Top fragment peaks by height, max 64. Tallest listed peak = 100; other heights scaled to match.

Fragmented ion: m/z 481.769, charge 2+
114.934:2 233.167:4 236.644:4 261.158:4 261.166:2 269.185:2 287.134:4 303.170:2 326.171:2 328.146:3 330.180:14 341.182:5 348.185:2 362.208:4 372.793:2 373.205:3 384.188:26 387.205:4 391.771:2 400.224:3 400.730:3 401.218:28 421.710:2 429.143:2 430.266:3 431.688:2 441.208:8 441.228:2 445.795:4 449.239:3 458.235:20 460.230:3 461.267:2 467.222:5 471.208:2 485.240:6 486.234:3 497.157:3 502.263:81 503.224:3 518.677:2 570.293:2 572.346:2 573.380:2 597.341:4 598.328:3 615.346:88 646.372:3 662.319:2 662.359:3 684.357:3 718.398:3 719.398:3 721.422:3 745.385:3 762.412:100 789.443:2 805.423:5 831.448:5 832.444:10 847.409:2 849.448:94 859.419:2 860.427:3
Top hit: IMGLSSLNK (35%) / LWTLSTNK (5%)
Different peptides fit this precursor.
Measured neutral mass: 961.523 Da
Peak annotations under the best match: 261.158 (y2) | 461.267 (y4) | 502.263 (b5) | 684.357 (b7-H2O) | 718.398 (y7) | 831.448 (y8-H2O) | 849.448 (y8)

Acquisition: The sample material stems from Schizosaccharomyces pombe 927. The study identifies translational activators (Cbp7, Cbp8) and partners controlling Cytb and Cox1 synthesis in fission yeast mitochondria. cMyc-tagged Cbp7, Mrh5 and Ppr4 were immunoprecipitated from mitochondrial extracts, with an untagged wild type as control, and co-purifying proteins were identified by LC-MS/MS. Recorded for this sample: material: mitochondria; extract: anti-cMyc immunoprecipitate. The protein sample was treated with trypsin for digestion. Which instrument? timsTOF Pro.